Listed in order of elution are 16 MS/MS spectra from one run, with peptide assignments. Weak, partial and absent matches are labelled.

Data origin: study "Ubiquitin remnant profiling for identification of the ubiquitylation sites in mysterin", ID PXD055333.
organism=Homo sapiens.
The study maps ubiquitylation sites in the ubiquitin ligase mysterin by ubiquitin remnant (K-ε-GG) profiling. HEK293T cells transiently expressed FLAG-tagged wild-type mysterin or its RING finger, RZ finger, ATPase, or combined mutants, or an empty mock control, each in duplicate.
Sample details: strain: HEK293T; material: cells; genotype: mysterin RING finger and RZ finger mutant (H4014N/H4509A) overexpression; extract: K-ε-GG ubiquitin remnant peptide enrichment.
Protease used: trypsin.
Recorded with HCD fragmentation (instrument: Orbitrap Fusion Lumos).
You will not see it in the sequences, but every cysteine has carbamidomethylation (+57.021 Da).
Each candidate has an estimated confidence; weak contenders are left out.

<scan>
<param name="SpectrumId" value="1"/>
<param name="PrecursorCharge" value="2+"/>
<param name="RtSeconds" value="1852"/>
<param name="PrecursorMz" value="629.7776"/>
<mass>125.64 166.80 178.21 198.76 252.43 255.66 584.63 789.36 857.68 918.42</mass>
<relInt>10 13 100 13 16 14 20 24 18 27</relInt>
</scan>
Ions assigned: 789.36 [y5+] | 918.42 [y6+]
Assignment: EPNEDCK[GG]PR 90%
Mods: a diglycine remnant of ubiquitin on K7; Chemical formula: C49H79N17O20S; Share of listed intensity explained: 20%; Taxon: Homo sapiens

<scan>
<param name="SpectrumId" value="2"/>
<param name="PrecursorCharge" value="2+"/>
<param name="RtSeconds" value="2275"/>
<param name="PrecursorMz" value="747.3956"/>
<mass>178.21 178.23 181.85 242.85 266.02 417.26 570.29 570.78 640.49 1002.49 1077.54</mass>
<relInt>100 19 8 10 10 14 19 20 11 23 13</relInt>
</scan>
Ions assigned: 417.26 [y2+] | 570.29 [y9++] | 570.78 [y9++ isotope] | 1002.49 [y8+] | 1077.54 [b10+]
Assignment: LLQHGINADDK[GG]R 90%
Mods: a diglycine remnant of ubiquitin on K11; Chemical formula: C62H104N22O21; Share of listed intensity explained: 36%; Taxon: Homo sapiens

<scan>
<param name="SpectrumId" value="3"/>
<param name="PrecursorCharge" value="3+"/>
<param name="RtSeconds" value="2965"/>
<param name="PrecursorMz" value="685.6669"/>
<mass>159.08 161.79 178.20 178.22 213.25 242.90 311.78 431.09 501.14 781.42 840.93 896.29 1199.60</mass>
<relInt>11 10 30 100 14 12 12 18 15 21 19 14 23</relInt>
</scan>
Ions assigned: 159.08 [b2+] | 781.42 [y6+] | 840.93 [y15++] | 1199.60 [y10+]
Assignment: SAESPTSPVTSETGSTFK[GG]K 55%; alternatively another sequence or form 45%

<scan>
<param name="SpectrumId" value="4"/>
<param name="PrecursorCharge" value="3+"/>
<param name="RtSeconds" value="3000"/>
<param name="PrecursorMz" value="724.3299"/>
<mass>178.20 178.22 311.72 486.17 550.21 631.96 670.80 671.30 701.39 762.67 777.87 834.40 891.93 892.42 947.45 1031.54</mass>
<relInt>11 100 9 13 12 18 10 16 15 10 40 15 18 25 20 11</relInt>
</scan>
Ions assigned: 486.17 [b4-H2O+] | 701.39 [y6+] | 777.87 [y13++] | 834.40 [y14++] | 891.93 [y15++] | 892.42 [y15++ isotope] | 947.45 [y16-NH3++] | 1031.54 [y9+]
Assignment: EMQDLSEFCSDKPK[GG]SGAK 75%; alternatively EMQDLSEFCSDKPKSGAK[GG] 10%
Too few site-determining ions to place the modification firmly.
Taxon: Homo sapiens

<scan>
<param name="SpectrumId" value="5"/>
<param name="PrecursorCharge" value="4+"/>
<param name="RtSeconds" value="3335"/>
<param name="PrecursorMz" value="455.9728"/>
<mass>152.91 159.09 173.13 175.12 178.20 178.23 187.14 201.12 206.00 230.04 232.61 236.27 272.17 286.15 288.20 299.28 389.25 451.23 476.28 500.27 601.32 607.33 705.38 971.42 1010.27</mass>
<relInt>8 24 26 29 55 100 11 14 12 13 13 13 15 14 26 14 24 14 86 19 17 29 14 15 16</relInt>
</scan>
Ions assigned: 159.09 [imm(W)] | 175.12 [y1+] | 286.15 [b2+] | 288.20 [y2+] | 389.25 [y3+] | 476.28 [y4+] | 607.33 [y5+]
Assignment: VWNAHK[GG]GFCMSTLR 90%
Mods: a diglycine remnant of ubiquitin on K6; Chemical formula: C79H121N25O21S2; Share of listed intensity explained: 37%; Taxon: Homo sapiens

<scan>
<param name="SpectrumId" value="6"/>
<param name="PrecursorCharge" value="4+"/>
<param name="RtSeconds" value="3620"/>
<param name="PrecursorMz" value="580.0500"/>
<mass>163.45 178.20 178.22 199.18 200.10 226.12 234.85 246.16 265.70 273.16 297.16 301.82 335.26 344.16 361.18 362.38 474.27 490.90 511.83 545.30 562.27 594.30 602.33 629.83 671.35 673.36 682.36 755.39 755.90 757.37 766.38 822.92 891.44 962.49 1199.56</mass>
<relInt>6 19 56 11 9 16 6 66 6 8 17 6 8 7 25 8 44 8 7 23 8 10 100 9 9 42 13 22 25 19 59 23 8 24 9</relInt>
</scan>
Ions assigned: 200.10 [internal QA] | 226.12 [internal PQ] | 246.16 [y2+] | 273.16 [y5++] | 297.16 [internal APQ] | 344.16 [y3-NH3+] | 361.18 [y3+] | 474.27 [y4+] | 545.30 [y5+] | 594.30 [b9++] | 602.33 [y6+] | 629.83 [b10++] | 671.35 [b11-H2O++] | 673.36 [y7+] | 757.37 [b13-H2O++] | 766.38 [b13++] | 822.92 [b14++] | 891.44 [b6+] | 962.49 [b7+]
Assignment: K[GG]EVKYEAPQATDGLAGALDAR 55%; alternatively KEVK[GG]YEAPQATDGLAGALDAR 45%
Too few site-determining ions to place the modification firmly.
Taxon: Homo sapiens

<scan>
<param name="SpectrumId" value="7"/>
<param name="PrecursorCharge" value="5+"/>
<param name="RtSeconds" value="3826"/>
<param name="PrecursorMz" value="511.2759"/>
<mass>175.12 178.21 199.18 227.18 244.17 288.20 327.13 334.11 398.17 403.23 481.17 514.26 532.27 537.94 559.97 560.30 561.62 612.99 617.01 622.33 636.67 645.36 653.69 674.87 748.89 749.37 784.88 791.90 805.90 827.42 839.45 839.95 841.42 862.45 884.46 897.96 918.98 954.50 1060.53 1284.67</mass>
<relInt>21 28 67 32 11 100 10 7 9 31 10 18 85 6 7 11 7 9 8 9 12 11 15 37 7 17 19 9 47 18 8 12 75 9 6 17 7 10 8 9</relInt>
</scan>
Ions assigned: 175.12 [y1+] | 199.18 [a2+] | 227.18 [b2+] | 288.20 [y2+] | 327.13 [internal PDN] | 398.17 [internal PDNA] | 403.23 [y3+] | 514.26 [y4-H2O+] | 532.27 [y4+] | 612.99 [b15+++] | 622.33 [internal IK[GG]EH] | 636.67 [b16+++] | 645.36 [y5+] | 918.98 [b15++] | 954.50 [b16++]
Assignment: IIIK[GG]EHPVIESHPDNALEDLR 90%
Mods: a diglycine remnant of ubiquitin on K4; Chemical formula: C112H182N32O36; Share of listed intensity explained: 51%; Taxon: Homo sapiens

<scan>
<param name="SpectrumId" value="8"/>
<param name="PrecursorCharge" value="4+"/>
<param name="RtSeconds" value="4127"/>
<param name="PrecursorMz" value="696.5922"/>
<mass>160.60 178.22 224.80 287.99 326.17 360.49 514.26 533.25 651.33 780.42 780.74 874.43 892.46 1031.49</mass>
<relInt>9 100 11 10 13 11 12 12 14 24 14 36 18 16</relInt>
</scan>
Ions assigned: 326.17 [y5++] | 514.26 [y4+] | 651.33 [y5+] | 892.46 [y8+] | 1031.49 [b9+]
Assignment: LKTEGNEQMK[GG]VENFEAAVHFYGK 50%; alternatively LK[GG]TEGNEQMKVENFEAAVHFYGK 10%; alternatively another sequence or form 40%
Too few site-determining ions to place the modification firmly.

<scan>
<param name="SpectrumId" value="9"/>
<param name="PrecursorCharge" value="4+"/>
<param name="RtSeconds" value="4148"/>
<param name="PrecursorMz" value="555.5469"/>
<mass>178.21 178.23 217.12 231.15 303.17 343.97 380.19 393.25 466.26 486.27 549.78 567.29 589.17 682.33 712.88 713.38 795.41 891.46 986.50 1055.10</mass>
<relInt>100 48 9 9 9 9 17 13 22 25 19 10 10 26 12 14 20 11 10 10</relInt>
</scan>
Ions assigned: 380.19 [b6++] | 393.25 [y3+] | 682.33 [y5+] | 712.88 [b11++] | 713.38 [b11++ isotope] | 795.41 [y6+]
Assignment: DPFRKDPNK[GG]LVLCEVFK 80%; alternatively DPFRK[GG]DPNKLVLCEVFK 10%
Too few site-determining ions to place the modification firmly.
Taxon: Homo sapiens

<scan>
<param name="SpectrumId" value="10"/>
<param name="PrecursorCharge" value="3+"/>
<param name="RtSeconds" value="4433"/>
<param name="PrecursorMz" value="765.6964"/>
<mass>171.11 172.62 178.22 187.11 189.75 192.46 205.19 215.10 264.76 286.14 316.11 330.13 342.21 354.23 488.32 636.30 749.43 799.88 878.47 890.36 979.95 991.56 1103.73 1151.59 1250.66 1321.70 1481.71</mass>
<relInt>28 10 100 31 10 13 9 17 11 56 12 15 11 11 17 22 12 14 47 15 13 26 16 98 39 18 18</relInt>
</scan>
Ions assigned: 171.11 [b2+] | 187.11 [internal DV-CO] | 215.10 [internal DV] | 286.14 [b3+] | 316.11 [internal DAE] | 342.21 [internal K[GG]V] | 488.32 [y3+] | 749.43 [y5+] | 878.47 [y6+] | 991.56 [y7+] | 1151.59 [y8+] | 1250.66 [y9+] | 1321.70 [y10+] | 1481.71 [y11+]
Assignment: GIDVDAENCAVCIENFK[GG]VK 98%
Mods: a diglycine remnant of ubiquitin on K17; Chemical formula: C96H155N27O34S2; Share of listed intensity explained: 62%; Taxon: Homo sapiens

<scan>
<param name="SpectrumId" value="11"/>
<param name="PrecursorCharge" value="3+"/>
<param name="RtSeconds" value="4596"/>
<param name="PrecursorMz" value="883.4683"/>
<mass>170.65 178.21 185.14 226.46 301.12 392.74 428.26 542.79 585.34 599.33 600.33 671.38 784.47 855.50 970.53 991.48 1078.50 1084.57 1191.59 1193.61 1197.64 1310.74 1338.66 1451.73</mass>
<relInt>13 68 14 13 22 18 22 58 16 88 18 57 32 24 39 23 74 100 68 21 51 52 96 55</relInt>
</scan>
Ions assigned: 392.74 [b7++] | 428.26 [b8++] | 542.79 [b10++] | 599.33 [b11++] | 671.38 [b6+] | 784.47 [b7+] | 855.50 [b8+] | 970.53 [b9+] | 991.48 [y7+] | 1078.50 [y8+] | 1084.57 [b10+] | 1191.59 [y9+] | 1197.64 [b11+] | 1310.74 [b12+] | 1338.66 [y10+] | 1451.73 [y11+]
Assignment: RQATTIIADNIIFLSDQTKEK[GG]E 65%; alternatively RQATTIIADNIIFLSDQTK[GG]EKE 25%
Too few site-determining ions to place the modification firmly.
Taxon: Homo sapiens

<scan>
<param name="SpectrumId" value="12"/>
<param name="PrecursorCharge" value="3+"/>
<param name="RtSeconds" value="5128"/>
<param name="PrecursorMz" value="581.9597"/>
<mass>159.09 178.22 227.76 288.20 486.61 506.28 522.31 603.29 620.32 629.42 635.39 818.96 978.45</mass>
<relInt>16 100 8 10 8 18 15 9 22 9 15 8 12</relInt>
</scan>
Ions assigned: 159.09 [imm(W)] | 288.20 [y2+] | 506.28 [y4+] | 522.31 [b5+] | 603.29 [y5-NH3+] | 620.32 [y5+] | 635.39 [b6+] | 978.45 [y8+]
Assignment: THLGLIMDGWNSMIR 90%
Mods: none; Chemical formula: C76H122N22O21S2; Share of listed intensity explained: 47%; Taxon: Homo sapiens

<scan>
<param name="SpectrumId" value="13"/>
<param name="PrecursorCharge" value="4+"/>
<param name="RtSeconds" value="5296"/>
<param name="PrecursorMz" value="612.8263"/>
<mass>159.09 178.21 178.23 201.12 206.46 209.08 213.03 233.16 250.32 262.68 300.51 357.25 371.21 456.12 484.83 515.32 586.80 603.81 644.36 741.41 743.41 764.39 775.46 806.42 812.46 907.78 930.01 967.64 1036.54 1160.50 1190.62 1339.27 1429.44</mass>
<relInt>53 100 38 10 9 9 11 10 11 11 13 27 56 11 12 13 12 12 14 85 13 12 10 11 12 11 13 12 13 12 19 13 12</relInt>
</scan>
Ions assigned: 159.09 [imm(W)] | 357.25 [y3+] | 371.21 [y7++] | 515.32 [y5+] | 586.80 [b9-H2O++] | 644.36 [y6+] | 741.41 [y7+]
Assignment: ESKK[GG]EDLVFIFWAPESAPLK 45%; alternatively ESK[GG]KEDLVFIFWAPESAPLK 45%
Too few site-determining ions to place the modification firmly.

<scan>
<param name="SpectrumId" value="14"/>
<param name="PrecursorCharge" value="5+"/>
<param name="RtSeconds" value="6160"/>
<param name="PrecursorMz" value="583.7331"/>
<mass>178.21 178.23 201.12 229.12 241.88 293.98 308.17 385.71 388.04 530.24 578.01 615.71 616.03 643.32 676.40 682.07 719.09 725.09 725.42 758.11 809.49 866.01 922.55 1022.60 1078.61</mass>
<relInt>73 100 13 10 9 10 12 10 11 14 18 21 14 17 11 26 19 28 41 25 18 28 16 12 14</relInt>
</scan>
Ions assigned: 530.24 [b6+] | 643.32 [b7+] | 682.07 [y17+++] | 725.09 [y18+++] | 725.42 [y18+++ isotope] | 758.11 [y19+++] | 866.01 [y14++] | 922.55 [y15++] | 1022.60 [y17++] | 1078.61 [y18-NH3++]
Assignment: AAIGCGIVESILNWVKFKAQVQLNKK 60%; alternatively another sequence or form 40%

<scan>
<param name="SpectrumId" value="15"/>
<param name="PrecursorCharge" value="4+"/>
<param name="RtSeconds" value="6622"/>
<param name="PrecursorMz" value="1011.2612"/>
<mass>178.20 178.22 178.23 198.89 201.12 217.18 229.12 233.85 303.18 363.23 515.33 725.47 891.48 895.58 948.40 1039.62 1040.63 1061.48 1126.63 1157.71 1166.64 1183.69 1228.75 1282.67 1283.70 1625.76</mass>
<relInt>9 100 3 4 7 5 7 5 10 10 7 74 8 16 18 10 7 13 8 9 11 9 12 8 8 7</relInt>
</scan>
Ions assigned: 201.12 [a2+] | 229.12 [b2+] | 303.18 [y2+] | 363.23 [y6++] | 515.33 [y4+] | 725.47 [y6+] | 895.58 [y8+] | 948.40 [b8+] | 1039.62 [y10+] | 1061.48 [b9+] | 1166.64 [y12-NH3+] | 1183.69 [y12+] | 1625.76 [b15-H2O+]
Assignment: DLEQDEAFIPVGESLK[GG]DLIDQSQSSGSGSGLPLLVQR 90%
Mods: a diglycine remnant of ubiquitin on K16; Chemical formula: C173H281N47O64; Share of listed intensity explained: 51%; Taxon: Homo sapiens

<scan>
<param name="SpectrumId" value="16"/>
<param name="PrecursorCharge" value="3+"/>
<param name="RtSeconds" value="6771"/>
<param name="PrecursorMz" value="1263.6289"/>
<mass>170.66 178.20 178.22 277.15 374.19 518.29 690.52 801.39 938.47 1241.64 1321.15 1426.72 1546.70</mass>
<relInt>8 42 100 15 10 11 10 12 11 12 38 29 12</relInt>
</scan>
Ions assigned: 277.15 [b2+] | 518.29 [b4+] | 938.47 [b7+] | 1241.64 [y10+] | 1321.15 [y22++]
Assignment: YLLQYQEPIPCEQLVTALCDIK[GG]QAYTQFGGK 55%; alternatively YLLQYQEPIPCEQLVTALCDIKQAYTQFGGK[GG] 5%; alternatively another sequence or form 40%
Too few site-determining ions to place the modification firmly.